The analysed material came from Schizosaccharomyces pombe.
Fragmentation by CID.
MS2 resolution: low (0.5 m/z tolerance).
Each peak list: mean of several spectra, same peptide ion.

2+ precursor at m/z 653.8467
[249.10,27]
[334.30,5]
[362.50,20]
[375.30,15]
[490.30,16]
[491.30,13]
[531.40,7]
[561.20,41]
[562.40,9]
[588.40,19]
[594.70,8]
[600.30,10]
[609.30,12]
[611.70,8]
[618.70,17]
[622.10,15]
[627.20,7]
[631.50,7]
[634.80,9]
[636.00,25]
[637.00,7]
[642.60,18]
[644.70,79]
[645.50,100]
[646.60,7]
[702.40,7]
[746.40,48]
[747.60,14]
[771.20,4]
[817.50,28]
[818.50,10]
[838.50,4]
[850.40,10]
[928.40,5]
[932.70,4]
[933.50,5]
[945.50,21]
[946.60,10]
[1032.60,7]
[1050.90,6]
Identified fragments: {"375.30": "y3 +VTR", "531.40": "y5 +GV", "588.40": "y6 +G", "645.50": "y7 +G", "746.40": "y8 +T", "817.50": "y9 +A", "945.50": "y10 +Q", "249.10": "b2 +E[Glu->pyro-Glu]H", "490.30": "b4 +LQ", "561.20": "b5 +A", "932.70": "b10", "928.40": "y10-17", "702.40": "b7-17", "334.30": "a3", "644.70": "p-18^2", "646.60": "y7 iso1", "747.60": "y8 iso1", "818.50": "y9 iso1", "946.60": "y10 iso1"}
Sequence: E[Glu->pyro-Glu]HLQATGGGVVTR (high, 99%)
Modified residues: cyclisation to pyroglutamate on E1
Chemical formula: C55H91N19O18
Calculated monoisotopic mass: 1305.6789 Da
Bond coverage: 8 of 12
Order not fixed by the main ion series: E1-H2, G9-V10, V11-R13